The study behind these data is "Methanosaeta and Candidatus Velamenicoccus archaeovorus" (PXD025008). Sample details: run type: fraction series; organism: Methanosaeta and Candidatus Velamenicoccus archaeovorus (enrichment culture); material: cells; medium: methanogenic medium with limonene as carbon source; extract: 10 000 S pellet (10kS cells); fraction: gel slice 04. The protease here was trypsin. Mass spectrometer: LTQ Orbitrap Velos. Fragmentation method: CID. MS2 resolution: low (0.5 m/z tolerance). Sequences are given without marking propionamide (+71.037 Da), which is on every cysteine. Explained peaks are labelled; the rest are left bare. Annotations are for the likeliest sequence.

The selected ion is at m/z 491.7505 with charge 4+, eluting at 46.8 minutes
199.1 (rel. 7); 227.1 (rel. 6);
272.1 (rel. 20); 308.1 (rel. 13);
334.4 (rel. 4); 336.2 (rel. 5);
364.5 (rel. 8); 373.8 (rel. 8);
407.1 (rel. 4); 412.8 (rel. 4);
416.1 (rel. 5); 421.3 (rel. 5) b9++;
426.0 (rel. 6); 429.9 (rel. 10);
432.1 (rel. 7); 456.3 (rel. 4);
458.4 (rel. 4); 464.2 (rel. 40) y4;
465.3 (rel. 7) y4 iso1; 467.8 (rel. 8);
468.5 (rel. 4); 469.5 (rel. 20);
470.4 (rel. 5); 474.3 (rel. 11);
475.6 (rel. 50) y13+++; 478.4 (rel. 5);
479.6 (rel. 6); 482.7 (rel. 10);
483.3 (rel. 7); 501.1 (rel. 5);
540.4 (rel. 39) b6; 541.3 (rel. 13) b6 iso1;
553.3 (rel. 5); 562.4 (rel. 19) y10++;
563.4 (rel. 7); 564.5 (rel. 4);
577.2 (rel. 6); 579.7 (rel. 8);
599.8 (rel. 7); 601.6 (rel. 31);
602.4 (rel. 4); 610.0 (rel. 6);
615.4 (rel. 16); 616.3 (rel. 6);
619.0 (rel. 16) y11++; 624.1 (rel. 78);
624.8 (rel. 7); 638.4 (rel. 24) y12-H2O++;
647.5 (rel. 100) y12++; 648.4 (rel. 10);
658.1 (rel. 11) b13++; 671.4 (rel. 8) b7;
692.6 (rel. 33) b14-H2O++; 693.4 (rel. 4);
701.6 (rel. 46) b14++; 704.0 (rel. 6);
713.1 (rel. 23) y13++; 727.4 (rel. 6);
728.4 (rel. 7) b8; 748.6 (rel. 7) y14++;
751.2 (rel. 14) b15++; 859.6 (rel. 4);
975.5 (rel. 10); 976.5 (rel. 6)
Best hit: KGGILAMGLDKDDSVMDAK [almost certain, 99%]
Modifications: none; Theoretical neutral mass: 1962.9754 Da; Mass error: -1.3 ppm; Matched intensity: 52%; Order taken from the database: K1-L5, D10-D13, M16-K19